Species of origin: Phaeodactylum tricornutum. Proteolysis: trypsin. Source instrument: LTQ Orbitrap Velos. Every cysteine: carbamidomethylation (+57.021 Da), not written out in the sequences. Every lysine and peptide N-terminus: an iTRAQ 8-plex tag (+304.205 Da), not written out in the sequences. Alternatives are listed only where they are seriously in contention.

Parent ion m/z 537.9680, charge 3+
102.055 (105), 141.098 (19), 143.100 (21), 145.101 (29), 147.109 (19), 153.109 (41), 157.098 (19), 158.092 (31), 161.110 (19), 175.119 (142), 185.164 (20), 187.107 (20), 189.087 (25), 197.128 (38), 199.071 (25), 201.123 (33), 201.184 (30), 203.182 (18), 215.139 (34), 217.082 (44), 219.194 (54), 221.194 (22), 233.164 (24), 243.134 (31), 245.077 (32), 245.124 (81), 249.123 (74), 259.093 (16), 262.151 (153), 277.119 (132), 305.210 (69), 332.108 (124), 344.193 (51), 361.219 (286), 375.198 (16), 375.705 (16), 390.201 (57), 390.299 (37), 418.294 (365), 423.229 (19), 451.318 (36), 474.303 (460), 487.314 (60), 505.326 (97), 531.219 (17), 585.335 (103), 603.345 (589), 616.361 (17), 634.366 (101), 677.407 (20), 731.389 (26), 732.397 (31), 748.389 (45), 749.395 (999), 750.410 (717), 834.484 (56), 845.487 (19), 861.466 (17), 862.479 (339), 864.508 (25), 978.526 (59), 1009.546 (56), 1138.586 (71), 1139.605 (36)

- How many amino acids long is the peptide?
  Number of residues: 11.

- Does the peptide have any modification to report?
  No reportable modification.

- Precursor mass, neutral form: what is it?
  Applying (m/z − 1.00728) × 3 yields 1610.882 Da.

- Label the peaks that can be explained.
  175.119 (y1) | 262.151 (y2) | 361.219 (y3) | 474.303 (y4) | 603.345 (y5) | 750.410 (y6) | 375.705 (y6^2) | 978.526 (y8) | 418.294 (b1) | 505.326 (b2) | 634.366 (b3) | 749.395 (b4) | 862.479 (b5) | 1009.546 (b6) | 1138.586 (b7) | 158.092 (y1-NH3) | 245.124 (y2-NH3) | 344.193 (y3-NH3) | 585.335 (y5-H2O) | 732.397 (y6-H2O) | 845.487 (y7-H2O) | 487.314 (b2-H2O) | 616.361 (b3-H2O) | 731.389 (b4-H2O) | 390.299 (a1) | 834.484 (a5) | 187.107 (internal VS) | 189.087 (internal SE-CO) | 199.071 (internal SE-H2O) | 215.139 (internal EI-CO) | 217.082 (internal SE) | 243.134 (internal EI) | 245.077 (internal ED) | 249.123 (internal FE-CO) | 277.119 (internal FE) | 332.108 (internal SED) | 390.201 (internal LFE) | 102.055 (imm(E)) | 305.210 (tag ion)

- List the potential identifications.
  - LSEDLFEIVSR (secure, 99%)

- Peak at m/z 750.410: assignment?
  The m/z 750.410 peak is y6, meaning the last 6 residues (FEIVSR), charge 1+.

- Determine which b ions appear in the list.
  b1, b2, b3, b4, b5, b6 and b7.

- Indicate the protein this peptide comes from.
  Aminopeptidase N (PTTT1_LOCUS22163, A0A8J9S8T6), residues 556 to 566.

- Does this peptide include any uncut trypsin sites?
  Missed sites: 0.